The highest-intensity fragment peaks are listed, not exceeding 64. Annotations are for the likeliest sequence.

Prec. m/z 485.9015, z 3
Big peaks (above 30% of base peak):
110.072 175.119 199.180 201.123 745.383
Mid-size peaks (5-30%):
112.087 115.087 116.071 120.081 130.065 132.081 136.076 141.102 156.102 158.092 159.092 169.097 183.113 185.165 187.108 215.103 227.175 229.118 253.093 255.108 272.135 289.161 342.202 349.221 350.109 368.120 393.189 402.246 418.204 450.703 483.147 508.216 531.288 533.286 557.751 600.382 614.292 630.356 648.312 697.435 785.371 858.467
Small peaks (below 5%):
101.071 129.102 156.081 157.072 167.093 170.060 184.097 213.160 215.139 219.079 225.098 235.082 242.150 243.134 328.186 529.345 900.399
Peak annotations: y1 +R at 175.119; y2 +N at 289.161; y3 +I at 402.246; y4 +M at 533.286; y5 +D at 648.312; y6 +H at 785.371; y6++ at 393.189; y7 +D at 900.399; y7++ at 450.703; y8++ +D at 508.216; y9++ +V at 557.751; y10++ +L at 614.292; b2 +DI at 229.118; b3 +L at 342.202; y1-NH3 at 158.092; y2-NH3 at 272.135; a2 at 201.123; LV-CO internal at 185.165; VD-CO internal at 187.108; IL-CO internal at 199.180; LV internal at 213.160; VD internal at 215.103; DH-CO internal at 225.098; IL internal at 227.175; DH internal at 253.093; LVD internal at 328.186; DDH internal at 368.120; DDHD internal at 483.147; imm H at 110.072; imm R-NH3 at 112.087
Proposed peptide: DILVDDHDMINR
Probability correct: 0.99
Mods: none
Bonds covered: 10 of 11
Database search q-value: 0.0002
Source protein: Bm6380 (Bma-mrg-1.2, A0A0K0JMY2)
Protein positions: 185-196
Taxon: Brugia malayi

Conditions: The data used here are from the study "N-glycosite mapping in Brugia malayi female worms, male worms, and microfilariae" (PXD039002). The origin of the sample is Brugia malayi. Protease used: trypsin. The instrument was Q Exactive, and the fragmentation method was HCD.